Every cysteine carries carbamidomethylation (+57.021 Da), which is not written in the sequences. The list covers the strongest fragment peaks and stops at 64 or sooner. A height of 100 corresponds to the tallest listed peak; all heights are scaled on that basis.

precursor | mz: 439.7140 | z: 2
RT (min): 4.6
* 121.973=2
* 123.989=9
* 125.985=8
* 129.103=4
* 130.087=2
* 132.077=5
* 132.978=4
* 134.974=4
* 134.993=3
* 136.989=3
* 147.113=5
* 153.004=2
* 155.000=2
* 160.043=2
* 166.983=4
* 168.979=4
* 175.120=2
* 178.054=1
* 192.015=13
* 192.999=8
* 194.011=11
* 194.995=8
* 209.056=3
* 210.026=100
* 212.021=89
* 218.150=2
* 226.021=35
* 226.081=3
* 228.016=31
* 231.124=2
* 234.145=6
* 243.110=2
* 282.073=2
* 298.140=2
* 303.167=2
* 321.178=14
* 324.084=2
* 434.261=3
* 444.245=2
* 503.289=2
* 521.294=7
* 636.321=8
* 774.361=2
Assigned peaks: 147.113 = y(1) +K | 234.145 = y(2) +S | 321.178 = y(3) +S | 434.261 = y(4) +I | 521.294 = y(5) +S | 636.321 = y(6) +D | 243.110 = b(2) +NQ | 129.103 = y(1)-H2O | 130.087 = y(1)-NH3 | 303.167 = y(3)-H2O | 503.289 = y(5)-H2O | 226.081 = b(2)-NH3
Shortlist:
- NQDSISSK - 90%
PTMs: none; Precursor error: -0.8 ppm; Matched intensity: 13%; Bonds covered: 6 of 7; Protein match: Albumin (ALB, P02768); Protein positions: 291-298; Organism: Homo sapiens; Order taken from the database: N1-Q2

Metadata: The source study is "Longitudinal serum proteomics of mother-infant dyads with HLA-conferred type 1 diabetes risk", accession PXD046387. Sampled organism(s): Homo sapiens. Serum diluted in 8 M urea, reduced (DTT), alkylated (IAA), trypsin digested, SepPak desalted; 500 ng on EASY-nLC 1200 with 40 cm C18 column, Q Exactive HF, data-dependent top-15 HCD. Conditions of this sample: material: serum; clinical group: HLA-conferred type 1 diabetes risk. Proteolysis: trypsin. Spectra were acquired by HCD fragmentation; the instrument was Q Exactive HF.